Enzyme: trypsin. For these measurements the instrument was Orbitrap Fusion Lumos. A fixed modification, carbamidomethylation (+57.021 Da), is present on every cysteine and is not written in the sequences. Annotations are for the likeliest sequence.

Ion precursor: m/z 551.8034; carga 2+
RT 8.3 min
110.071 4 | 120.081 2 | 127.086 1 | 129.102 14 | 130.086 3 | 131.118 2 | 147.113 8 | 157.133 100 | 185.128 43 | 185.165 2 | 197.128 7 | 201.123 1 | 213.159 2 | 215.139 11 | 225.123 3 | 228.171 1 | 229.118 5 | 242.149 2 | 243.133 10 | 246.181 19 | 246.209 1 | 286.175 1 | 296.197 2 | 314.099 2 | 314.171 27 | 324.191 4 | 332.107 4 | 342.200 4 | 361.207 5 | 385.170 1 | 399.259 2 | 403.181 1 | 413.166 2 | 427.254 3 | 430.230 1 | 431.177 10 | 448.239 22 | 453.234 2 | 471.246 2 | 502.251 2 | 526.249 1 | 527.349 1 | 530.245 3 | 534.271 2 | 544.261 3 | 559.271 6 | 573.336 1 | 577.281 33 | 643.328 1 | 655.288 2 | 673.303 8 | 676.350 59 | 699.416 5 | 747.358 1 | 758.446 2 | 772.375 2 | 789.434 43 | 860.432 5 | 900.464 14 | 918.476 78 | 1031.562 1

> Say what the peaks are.
| m/z | ion |
|---|---|
| 147.11 | y1 |
| 246.18 | y2 |
| 361.21 | y3 |
| 448.24 | y4 |
| 577.28 | y5 |
| 676.35 | y6 |
| 789.43 | y7 |
| 918.48 | y8 |
| 1031.56 | y9 |
| 185.13 | b2 |
| 314.17 | b3 |
| 427.25 | b4 |
| 129.10 | y1-H2O |
| 130.09 | y1-NH3 |
| 228.17 | y2-H2O |
| 430.23 | y4-H2O |
| 559.27 | y5-H2O |
| 900.46 | y8-H2O |
| 157.13 | a2 |
| 286.18 | a3 |
| 399.26 | a4 |
| 185.17 | int. IV-CO |
| 201.12 | int. VE-CO |
| 213.16 | int. IV |
| 215.14 | int. IE-CO |
| 225.12 | int. IE-H2O |
| 229.12 | int. VE |
| 243.13 | int. IE |
| 314.10 | int. ESD-H2O |
| 324.19 | int. EIV-H2O |
| 332.11 | int. ESD |
| 342.20 | int. EIV |
| 431.18 | int. VESD |
| 471.25 | int. EIVE |

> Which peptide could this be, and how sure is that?
AIEIVESDVK
Confidence in the match: 99%
Alternatives: nothing close